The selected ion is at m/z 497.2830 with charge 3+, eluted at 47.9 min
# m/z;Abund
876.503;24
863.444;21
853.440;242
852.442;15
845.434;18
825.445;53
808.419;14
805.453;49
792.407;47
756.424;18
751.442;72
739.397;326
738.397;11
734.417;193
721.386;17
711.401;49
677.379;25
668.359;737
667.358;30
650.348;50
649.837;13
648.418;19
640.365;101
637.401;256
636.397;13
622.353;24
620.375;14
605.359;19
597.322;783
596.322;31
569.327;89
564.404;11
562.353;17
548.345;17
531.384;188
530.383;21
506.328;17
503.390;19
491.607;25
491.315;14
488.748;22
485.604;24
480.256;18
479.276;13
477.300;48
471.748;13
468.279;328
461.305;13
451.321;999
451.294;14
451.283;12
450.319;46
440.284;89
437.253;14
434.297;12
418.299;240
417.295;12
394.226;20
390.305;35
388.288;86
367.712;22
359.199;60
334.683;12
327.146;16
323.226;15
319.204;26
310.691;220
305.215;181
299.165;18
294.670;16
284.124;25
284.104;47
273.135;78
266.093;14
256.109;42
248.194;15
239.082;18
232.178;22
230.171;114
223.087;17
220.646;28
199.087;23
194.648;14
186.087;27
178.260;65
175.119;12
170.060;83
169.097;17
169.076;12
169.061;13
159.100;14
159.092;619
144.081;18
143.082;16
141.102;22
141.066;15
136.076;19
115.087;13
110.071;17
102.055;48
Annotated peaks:
- 451.321: y1
- 637.401: y2
- 319.204: y2^2+
- 751.442: y3
- 468.279: b1
- 597.322: b2
- 668.359: b3
- 739.397: b4
- 853.440: b5
- 434.297: y1-NH3
- 620.375: y2-NH3
- 310.691: y2-NH3^2+
- 734.417: y3-NH3
- 367.712: y3-NH3^2+
- 805.453: y4-NH3
- 650.348: b3-H2O
- 721.386: b4-H2O
- 440.284: a1
- 569.327: a2
- 640.365: a3
- 711.401: a4
- 825.445: a5
- 491.607: precursor-NH3^3+
- 115.087: internal-AA-CO
- 143.082: internal-AA
- 186.087: internal-AN
- 102.055: imm E
- 136.076: imm Y
- 159.092: imm W
- 305.215: tag ion
Potential peptides:
1. [TMTpro]-YEAANWK[TMTpro] (99%)
Elemental formula: C57[13C]14H106N12[15N]4O18
Theoretical neutral mass: 1488.8222 Da
Share of listed intensity explained: 72%
Bonds covered: 6 of 6
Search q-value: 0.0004
Observed mass: 1488.827 Da
Order not shown by the fragments: none

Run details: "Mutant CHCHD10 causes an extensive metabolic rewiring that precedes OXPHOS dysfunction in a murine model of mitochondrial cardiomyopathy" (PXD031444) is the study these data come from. organism=Mus musculus. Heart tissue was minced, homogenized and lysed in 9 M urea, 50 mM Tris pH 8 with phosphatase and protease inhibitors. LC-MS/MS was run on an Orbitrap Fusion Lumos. Recorded for this sample: material: heart. Digest: trypsin. Spectra were recorded on Orbitrap Fusion Lumos using HCD fragmentation.